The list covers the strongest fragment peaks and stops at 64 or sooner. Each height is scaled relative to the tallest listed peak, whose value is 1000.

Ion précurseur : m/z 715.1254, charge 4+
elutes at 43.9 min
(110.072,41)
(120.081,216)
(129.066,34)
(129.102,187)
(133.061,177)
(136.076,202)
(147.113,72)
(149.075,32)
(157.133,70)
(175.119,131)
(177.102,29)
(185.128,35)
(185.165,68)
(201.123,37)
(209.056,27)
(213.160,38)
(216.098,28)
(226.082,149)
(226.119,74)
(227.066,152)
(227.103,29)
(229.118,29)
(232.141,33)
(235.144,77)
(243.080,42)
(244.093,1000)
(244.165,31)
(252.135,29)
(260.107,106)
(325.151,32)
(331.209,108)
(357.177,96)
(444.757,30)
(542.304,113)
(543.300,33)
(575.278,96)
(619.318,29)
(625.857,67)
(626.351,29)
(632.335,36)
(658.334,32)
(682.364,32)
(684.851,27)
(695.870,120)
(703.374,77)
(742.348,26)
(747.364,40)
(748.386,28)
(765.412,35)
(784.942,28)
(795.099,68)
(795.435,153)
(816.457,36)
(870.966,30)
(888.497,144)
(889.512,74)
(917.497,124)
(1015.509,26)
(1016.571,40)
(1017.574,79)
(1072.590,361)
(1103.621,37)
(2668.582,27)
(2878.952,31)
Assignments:
- 120.081: imm F
- 136.076: imm Y
- 795.435: y(21) 3+ isotope
- 175.119: y(1)
- 917.497: y(8)
- 331.209: y(3)
- 260.107: b(2)
- 575.278: y(5)
- 1017.574: y(9) isotope
- 703.374: y(6)
- 795.099: y(21) 3+
- 243.080: b(2)-NH3
- 1016.571: y(9)
- 816.457: y(7)
- 543.300: y(10)-H2O 2+
First choice: MQVDPQKYKGIFNGFSVTLKEDGVR with an M+1 precursor (0.85)
Modified residues: none
Elemental formula: C128H202N34O38S
Explained intensity: 27%
Protein's organism: Homo sapiens
Order taken from the database: M1-Q2, V3-D4, P5-S16, E21-D22, G23-V24

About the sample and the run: The origin of the sample is Homo sapiens. Digestion enzyme: trypsin. Fragment ions were generated by HCD.